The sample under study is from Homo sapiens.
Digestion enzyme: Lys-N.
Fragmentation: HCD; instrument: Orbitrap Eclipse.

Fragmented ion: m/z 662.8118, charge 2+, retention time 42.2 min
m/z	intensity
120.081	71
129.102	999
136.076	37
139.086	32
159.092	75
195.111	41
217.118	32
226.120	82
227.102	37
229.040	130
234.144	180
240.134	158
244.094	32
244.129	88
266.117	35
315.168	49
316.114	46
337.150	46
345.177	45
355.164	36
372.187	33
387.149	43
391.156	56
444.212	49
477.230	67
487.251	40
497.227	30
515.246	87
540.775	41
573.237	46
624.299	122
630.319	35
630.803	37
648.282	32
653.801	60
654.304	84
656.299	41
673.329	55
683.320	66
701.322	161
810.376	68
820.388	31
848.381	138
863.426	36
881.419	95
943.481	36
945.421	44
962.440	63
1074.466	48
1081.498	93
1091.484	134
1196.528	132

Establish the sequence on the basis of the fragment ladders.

The precursor, m/z 662.8118 with charge state 2+, has neutral mass 1323.609 Da.

y ladder (C-terminus first), start = water + proton (19.018):
y2 234.144: +215.126 = possibly K + S
y4 477.230: +243.086 = possibly D + Q, or E + N, or G + W
y5 624.299: +147.069 = F
y6 810.376: +186.077 = W
y7 881.419: +71.043 = A
y9 1081.498: +200.079 = possibly A + E
y10 1196.528: +115.030 = D
Step from the final y ion to the whole peptide (MH+): 128.09 = K

The b series is read from the N-terminus and starts from a proton (1.007):
b2 244.129: +243.122 = possibly D + K, or R + S
b3 315.168: +71.039 = A
b4 444.212: +129.044 = E
b5 515.246: +71.034 = A
b6 701.322: +186.076 = W
b7 848.381: +147.059 = F
b8 962.440: +114.059 = N
b9 1091.484: +129.044 = E
MH+ - H2O - last b ion: 215.12 = possibly K + S

Putting the steps together: KDAEAWFNE[gap 215.126]. This is not a full sequence.

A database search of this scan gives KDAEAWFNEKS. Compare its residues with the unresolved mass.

- KS: calculated 215.127, observed 215.126
Total: 1323.610 Da calculated, 1323.609 Da from the precursor.

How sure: 99%
Assignments: immonium F (120.081); immonium W (159.092); y2-NH3 (217.118); b2-H2O (226.120); b2-NH3 (227.102); y2 (234.144); NE internal (244.094); b2 (244.129); b3 (315.168); DAE internal (316.114); y3-H2O (345.177); NEK internal (372.187); DAEA internal (387.149); b4 (444.212); y4 (477.230); a5 (487.251); b5-H2O (497.227); b5 (515.246); y5 (624.299); prec-H2O^2 (653.801); prec-NH3^2 (654.304); a6 (673.329); b6-H2O (683.320); b6 (701.322); y6 (810.376); b7 (848.381); y7 (881.419); b8-NH3 (945.421); b8 (962.440); b9-NH3 (1074.466); y9 (1081.498); b9 (1091.484); y10 (1196.528)